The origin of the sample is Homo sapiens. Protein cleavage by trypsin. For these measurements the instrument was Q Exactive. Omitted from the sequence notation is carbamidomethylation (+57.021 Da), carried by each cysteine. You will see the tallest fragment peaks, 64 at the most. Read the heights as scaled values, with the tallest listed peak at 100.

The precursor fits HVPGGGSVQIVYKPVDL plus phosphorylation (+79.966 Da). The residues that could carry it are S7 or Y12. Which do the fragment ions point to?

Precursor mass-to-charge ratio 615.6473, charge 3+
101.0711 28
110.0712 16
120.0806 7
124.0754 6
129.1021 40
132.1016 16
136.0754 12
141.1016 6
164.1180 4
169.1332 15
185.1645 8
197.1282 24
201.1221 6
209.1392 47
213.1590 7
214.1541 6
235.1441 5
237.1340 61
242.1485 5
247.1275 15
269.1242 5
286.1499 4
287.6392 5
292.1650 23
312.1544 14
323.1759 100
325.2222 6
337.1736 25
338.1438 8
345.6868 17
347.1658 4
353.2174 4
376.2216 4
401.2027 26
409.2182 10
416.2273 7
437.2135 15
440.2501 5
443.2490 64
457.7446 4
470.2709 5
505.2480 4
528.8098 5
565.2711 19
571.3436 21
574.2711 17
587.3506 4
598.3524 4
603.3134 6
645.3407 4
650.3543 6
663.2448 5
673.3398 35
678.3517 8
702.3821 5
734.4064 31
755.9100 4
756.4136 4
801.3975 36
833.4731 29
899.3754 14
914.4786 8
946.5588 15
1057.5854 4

Localized to S7: HVPGGGS(ph)VQIVYKPVDL. S7, not Y12, is consistent with y6 at 734.4064, y7 at 833.4731 and y8 at 946.5588.

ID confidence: confident, 99%
Ions assigned: 101.0711 -> imm(Q) | 110.0712 -> imm(H) | 132.1016 -> y1 | 136.0754 -> imm(Y) | 169.1332 -> VP-CO internal | 185.1645 -> IV-CO internal | 197.1282 -> VP internal | 209.1392 -> a2 | 213.1590 -> IV internal | 214.1541 -> QI-CO internal | 237.1340 -> b2 | 242.1485 -> QI internal | 247.1275 -> y2 | 269.1242 -> PGGG internal | 287.6392 -> b7-H3PO4++ | 292.1650 -> YK internal | 312.1544 -> PVD internal | 325.2222 -> KPV internal | 337.1736 -> b8-H3PO4++ | 376.2216 -> IVY internal | 401.2027 -> b9-H3PO4++ | 440.2501 -> KPVD internal | 443.2490 -> y4 | 457.7446 -> b10-H3PO4++ | 505.2480 -> b6 | 528.8098 -> y9-H2O++ | 571.3436 -> y5 | 574.2711 -> b7-H3PO4 | 587.3506 -> y10++ | 673.3398 -> b8-H3PO4 | 734.4064 -> y6 | 755.9100 -> y15-H3PO4++ | 756.4136 -> y15-H3PO4++ iso1 | 801.3975 -> b9-H3PO4 | 833.4731 -> y7 | 899.3754 -> b9 | 914.4786 -> b10-H3PO4 | 946.5588 -> y8 | 1057.5854 -> y9-NH3